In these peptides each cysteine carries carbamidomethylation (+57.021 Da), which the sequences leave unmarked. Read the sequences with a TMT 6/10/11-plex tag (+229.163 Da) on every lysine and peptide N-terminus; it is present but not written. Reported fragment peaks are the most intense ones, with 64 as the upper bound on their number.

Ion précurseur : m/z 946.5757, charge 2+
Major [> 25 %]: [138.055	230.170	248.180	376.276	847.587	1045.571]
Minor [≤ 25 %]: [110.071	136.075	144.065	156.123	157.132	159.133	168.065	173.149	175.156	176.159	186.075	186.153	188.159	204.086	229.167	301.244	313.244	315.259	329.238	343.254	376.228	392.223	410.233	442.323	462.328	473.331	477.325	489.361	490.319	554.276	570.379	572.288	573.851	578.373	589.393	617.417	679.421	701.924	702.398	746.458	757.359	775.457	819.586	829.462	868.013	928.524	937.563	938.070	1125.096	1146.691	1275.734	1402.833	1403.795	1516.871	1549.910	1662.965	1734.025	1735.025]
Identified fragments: 230.17 = intact tag, 315.26 = a1, 343.25 = b1, 376.28 = y1, 462.33 = a2, 489.36 = y2, 490.32 = b2, 573.85 = b6²⁺, 617.42 = y3, 701.92 = y8²⁺, 702.40 = b8²⁺, 746.46 = y4, 775.46 = y9²⁺, 819.59 = a3, 847.59 = b3, 937.56 = p-H2O²⁺, 938.07 = p-NH3²⁺, 1045.57 = y7, 1146.69 = b6, 1275.73 = b7, 1402.83 = y8, 1403.80 = b8, 1516.87 = b9, 1549.91 = y9
Candidates:
* LFKPSDEQLK - 99%
Modifications: only the fixed ones; Monoisotopic mass: 1891.1387 Da; Mass error: -1.0 ppm; Matched intensity: 49%; Backbone bonds with an ion: 7 of 9; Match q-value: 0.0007; Protein: IGK protein (IGK, Q05B55); Protein's organism: Bos taurus; Precursor neutral mass: 1891.137 Da

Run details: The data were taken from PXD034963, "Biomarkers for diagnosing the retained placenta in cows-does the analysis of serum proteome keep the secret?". The analysed material came from Bos taurus. The study asked whether the serum proteome of dairy cows reveals biomarkers of retained placenta. Serum collected 12-24 h after calving from 9 cows with retained placenta and 6 with physiologic puerperium was compared by TMT-labelled LC-MS/MS, with each run holding five samples plus a pooled internal standard. The sample: material: serum; time: 12-24 h after calving; mixed groups: retained placenta and physiologic puerperium samples plus pooled internal standard. Digestion protease: trypsin. Spectra from Q Exactive.